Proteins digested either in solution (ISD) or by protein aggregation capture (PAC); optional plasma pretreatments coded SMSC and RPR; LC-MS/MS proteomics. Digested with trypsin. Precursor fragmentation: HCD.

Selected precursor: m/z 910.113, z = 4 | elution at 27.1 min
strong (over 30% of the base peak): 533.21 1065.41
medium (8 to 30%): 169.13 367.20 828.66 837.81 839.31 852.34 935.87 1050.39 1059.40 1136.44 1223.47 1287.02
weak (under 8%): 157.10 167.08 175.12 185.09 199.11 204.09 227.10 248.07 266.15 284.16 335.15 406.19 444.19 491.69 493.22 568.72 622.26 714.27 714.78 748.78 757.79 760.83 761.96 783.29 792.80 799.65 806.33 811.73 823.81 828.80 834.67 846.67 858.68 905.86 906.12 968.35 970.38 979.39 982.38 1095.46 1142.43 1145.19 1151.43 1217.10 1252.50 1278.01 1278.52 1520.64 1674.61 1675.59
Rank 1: C[Carbamidomethyl]PAHSHYELC[Carbamidomethyl]GDSC[Carbamidomethyl]PVSC[Carbamidomethyl]PSLSAPEGC[Carbamidomethyl]ESAC[Carbamidomethyl]R
Probability: 0.99
Explained intensity: 80%; Precursor neutral mass: 3636.423 Da; Order taken from the database: C1-E8, C10-D12, P15-V16, P19-S20, G26-C27
Peak identities: 157.10 (int(PS-CO)); 167.08 (int(PS-H2O)); 175.12 (y1); 185.09 (int(PS)); 199.11 (int(PE-CO)); 227.10 (int(PE)); 248.07 (int(SC[Carbamidomethyl])); 266.15 (int(PVS-H2O)); 284.16 (int(PVS)); 335.15 (y2); 406.19 (y3); 444.19 (int(SC[Carbamidomethyl]PV)); 491.69 (b8 2+); 493.22 (y4); 533.21 (y9 2+); 568.72 (y10 2+); 622.26 (y5); 714.27 (b12 2+); 714.78 (b12 2+ M+1); 748.78 (b13-H2O 2+); 757.79 (b13 2+); 760.83 (y14 2+); 828.80 (b14-H2O 2+); 834.67 (b22 3+); 837.81 (b14 2+); 839.31 (y7); 905.86 (parent-NH3 4+); 935.87 (b16 2+); 968.35 (y8); 970.38 (b17-H2O 2+); 979.39 (b17 2+); 982.38 (b8); 1050.39 (b18-H2O 2+); 1059.40 (b18 2+); 1065.41 (y9); 1095.46 (b9); 1136.44 (y10); 1142.43 (b20-H2O 2+); 1151.43 (b20 2+); 1223.47 (y11); 1278.01 (b23-H2O 2+); 1278.52 (b23-H2O 2+ M+1); 1287.02 (b23 2+); 1520.64 (y14); 1674.61 (b14)